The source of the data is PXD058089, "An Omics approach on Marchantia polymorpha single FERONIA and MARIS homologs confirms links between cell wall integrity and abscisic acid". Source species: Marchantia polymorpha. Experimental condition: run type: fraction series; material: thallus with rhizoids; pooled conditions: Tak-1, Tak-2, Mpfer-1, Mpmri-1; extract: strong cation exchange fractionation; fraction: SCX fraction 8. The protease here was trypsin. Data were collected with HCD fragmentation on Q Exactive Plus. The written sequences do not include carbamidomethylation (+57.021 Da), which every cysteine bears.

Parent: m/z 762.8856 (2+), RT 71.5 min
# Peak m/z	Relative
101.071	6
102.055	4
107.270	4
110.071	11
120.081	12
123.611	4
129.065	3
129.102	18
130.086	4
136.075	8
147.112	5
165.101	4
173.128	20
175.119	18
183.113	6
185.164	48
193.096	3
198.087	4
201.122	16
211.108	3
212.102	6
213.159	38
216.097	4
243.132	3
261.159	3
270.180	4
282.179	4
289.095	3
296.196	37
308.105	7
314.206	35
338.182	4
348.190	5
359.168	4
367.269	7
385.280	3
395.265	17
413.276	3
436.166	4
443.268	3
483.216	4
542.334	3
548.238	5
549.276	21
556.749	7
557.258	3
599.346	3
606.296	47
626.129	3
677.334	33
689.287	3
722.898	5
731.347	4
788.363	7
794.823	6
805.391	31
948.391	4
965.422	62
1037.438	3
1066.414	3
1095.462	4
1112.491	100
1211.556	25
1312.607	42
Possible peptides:
1. LVTVFCQAGPNYR	almost certain, 99%
Molecular formula: C68H105N19O19S; Precursor mass error: +0.8 ppm; Bond coverage: 10 of 12; Order taken from the database: L1-V2, P10-N11
Assignments:
m/z 101.071: imm(Q)
m/z 120.081: imm(F)
m/z 129.065: int(AG)
m/z 136.075: imm(Y)
m/z 173.128: int(VT-CO)
m/z 175.119: y1
m/z 183.113: int(VT-H2O)
m/z 185.164: a2
m/z 201.122: int(VT)
m/z 212.102: int(PN)
m/z 213.159: b2
m/z 289.095: int(CQ)
m/z 296.196: b3-H2O
m/z 308.105: int(FC)
m/z 314.206: b3
m/z 338.182: y2
m/z 348.190: int(TVF)
m/z 385.280: a4
m/z 395.265: b4-H2O
m/z 413.276: b4
m/z 436.166: int(FCQ)
m/z 483.216: y8^2
m/z 542.334: b5-H2O
m/z 548.238: y9-NH3^2
m/z 549.276: y4
m/z 556.749: y9^2
m/z 606.296: y5
m/z 677.334: y6
m/z 788.363: y7-NH3
m/z 805.391: y7
m/z 948.391: y8-NH3
m/z 965.422: y8
m/z 1095.462: y9-NH3
m/z 1112.491: y9
m/z 1211.556: y10
m/z 1312.607: y11